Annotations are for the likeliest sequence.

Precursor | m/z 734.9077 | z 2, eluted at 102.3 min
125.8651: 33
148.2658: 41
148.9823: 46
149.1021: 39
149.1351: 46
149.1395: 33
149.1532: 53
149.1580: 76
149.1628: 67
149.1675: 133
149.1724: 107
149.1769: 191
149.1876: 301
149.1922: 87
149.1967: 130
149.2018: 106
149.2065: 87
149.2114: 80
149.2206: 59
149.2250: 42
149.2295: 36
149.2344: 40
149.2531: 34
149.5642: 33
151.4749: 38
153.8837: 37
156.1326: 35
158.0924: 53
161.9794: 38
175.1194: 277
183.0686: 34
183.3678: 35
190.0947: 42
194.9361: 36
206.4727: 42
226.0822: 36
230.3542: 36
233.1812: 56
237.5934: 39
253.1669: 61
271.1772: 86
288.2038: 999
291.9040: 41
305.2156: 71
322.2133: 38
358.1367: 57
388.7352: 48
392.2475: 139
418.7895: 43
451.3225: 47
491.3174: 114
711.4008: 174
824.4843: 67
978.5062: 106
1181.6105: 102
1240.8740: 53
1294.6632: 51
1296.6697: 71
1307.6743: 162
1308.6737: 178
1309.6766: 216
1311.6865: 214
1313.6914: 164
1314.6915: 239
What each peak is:
y1-NH3	158.0924
y1	175.1194
y2-NH3	271.1772
y2	288.2038
intact tag	305.2156
QND internal	358.1367
b1	392.2475
b2	491.3174
b4	711.4008
b5	824.4843
y8	978.5062
b8	1181.6105
Peptide call: (tmtpro)-SVYGLQNDIR (confidence 99%)
Modified residues: a TMTpro tag on the N-terminus
Formula: C58[13C]7H106N16[15N]2O20
Calculated monoisotopic mass: 1467.8006 Da
Precursor mass error: +0.1 ppm
Explained intensity: 36%
Bond coverage: 6 of 9
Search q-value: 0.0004
Neutral mass: 1467.801 Da

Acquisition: Biological source: Mus musculus. Experimental condition: strain: Ts65Dn x B6C3F1 offspring; material: cerebral cortex synaptic fraction; extract: Triton-insoluble synaptic fraction. Peptides were produced with trypsin as the protease. What were the spectra measured on? Orbitrap Fusion.